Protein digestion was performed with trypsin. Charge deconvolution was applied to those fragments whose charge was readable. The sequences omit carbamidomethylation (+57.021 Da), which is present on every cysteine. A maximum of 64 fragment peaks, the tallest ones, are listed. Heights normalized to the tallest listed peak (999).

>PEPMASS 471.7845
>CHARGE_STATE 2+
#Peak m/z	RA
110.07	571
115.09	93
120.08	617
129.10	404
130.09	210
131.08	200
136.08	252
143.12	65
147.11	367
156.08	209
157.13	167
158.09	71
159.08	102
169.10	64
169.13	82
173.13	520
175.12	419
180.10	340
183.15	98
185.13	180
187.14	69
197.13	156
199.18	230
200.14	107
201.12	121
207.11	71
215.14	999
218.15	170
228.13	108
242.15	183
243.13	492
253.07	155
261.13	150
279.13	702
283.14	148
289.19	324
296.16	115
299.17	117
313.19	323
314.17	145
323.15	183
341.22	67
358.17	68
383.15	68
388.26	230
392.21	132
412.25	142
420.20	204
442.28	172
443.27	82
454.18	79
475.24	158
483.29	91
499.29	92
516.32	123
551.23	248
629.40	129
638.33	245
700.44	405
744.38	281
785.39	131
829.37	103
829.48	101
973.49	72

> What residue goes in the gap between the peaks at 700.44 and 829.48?
For a gap of 129.04, the match is glutamate (E), with residue mass 129.04.

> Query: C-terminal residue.
Lysine [K].

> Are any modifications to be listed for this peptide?
Nope.

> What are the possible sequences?
#1 LEALQVAAK (99%)

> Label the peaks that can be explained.
y1-H2O at 129.10, y1-NH3 at 130.09, y1 at 147.11, y2-H2O at 200.14, y2-NH3 at 201.12, a2 at 215.14, y2 at 218.15, VAA internal at 242.15, b2 at 243.13, y3 at 289.19, b3-H2O at 296.16, QVA internal at 299.17, ALQ internal at 313.19, b3 at 314.17, LQV internal at 341.22, y4 at 388.26, ALQV internal at 412.25, y5-NH3 at 499.29, y5 at 516.32, y6 at 629.40, y7 at 700.44, y8 at 829.48

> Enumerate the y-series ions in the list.
y1, y2, y3, y4, y5, y6, y7 and y8.